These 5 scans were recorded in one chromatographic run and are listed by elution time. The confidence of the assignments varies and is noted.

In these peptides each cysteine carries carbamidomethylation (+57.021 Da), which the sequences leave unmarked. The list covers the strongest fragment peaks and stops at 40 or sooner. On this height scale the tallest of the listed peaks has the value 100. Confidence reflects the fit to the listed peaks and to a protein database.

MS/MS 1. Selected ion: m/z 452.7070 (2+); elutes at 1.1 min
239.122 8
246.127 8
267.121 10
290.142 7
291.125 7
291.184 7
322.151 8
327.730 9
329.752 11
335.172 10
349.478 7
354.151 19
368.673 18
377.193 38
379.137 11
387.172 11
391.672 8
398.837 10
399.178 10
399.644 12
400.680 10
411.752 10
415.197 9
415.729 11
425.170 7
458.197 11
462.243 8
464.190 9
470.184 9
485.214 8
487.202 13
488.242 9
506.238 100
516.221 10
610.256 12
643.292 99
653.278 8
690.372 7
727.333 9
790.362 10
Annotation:
mz,ion
377.193,y3
506.238,y4
643.292,y5
322.151,y5^2
790.362,y6
399.178,b3
387.172,y6-NH3^2
291.125,b5-H2O^2
485.214,int. FHEA
Likeliest peptide: NFHEAMR - probable, 90%
Mods: none

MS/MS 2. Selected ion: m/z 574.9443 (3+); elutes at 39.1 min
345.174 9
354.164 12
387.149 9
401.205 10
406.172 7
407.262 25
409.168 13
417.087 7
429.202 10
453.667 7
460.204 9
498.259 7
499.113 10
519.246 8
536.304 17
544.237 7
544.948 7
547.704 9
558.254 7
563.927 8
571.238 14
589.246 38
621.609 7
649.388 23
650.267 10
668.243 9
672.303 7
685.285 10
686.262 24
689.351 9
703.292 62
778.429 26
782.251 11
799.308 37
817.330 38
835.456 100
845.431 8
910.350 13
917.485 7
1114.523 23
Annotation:
mz,ion
407.262,y3
536.304,y4
649.388,y5
778.429,y6
835.456,y7
460.204,b4
589.246,b5
703.292,b6
817.330,b7
409.168,b7^2
571.238,b5-H2O
685.285,b6-H2O
686.262,b6-NH3
799.308,b7-H2O
650.267,b12-NH3^2
345.174,a3
519.246,int. EIEF
Likeliest peptide: KDESENNAGEIEFIK - confident, 99%
Mods: none

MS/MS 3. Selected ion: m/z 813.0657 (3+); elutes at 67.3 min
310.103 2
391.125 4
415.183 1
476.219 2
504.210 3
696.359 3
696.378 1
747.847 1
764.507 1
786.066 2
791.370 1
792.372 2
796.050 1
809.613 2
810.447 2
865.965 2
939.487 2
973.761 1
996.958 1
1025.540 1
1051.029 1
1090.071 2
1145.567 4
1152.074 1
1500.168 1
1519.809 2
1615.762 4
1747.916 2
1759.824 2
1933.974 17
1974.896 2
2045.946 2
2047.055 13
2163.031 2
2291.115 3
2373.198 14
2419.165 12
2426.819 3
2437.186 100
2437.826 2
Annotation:
mz,ion
696.359,y12^2
1519.809,y13
1747.916,y15
1933.974,y17
2047.055,y18
1145.567,y20^2
391.125,b3
504.210,b4
996.958,b17^2
2163.031,b19
1974.896,b17-H2O
2045.946,b18-H2O
2437.186,parent
415.183,int. GEEV
Likeliest peptide: M[+15.9949]NELGEEVKPHFM[+15.9949]AIFSAVQK - probable, 90%
Mods: oxidation on M1 and oxidation on M13

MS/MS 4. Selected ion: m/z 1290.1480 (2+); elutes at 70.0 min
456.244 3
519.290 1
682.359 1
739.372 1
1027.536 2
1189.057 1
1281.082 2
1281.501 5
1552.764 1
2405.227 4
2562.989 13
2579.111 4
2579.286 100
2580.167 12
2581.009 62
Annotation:
mz,ion
519.290,y5
682.359,y6
739.372,y7
1552.764,y15
456.244,b5
1027.536,b11
2405.227,b25
2579.286,parent
Likeliest peptide: SSPALSVSLGQPVSSQSEVGYSGLSR - possible, 60%

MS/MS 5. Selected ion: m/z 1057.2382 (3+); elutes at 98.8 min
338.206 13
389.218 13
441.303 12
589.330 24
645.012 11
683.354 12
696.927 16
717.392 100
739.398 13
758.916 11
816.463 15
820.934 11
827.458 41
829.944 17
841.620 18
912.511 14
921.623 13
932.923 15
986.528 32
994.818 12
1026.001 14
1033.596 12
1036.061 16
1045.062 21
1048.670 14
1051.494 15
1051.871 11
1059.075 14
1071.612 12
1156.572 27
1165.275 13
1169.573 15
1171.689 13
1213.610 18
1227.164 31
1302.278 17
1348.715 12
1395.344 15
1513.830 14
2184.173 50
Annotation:
mz,ion
827.458,y7
2184.173,y19
1227.164,y22^2
589.330,b5
717.392,b6
986.528,b9
389.218,int. QLF
Likeliest peptide: TVQLFQPATPYTPTLSELIIENIDQPLK - possible, 60%

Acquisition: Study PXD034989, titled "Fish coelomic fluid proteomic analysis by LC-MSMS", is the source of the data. Protease used: trypsin. The experiment used timsTOF Pro as its mass spectrometer.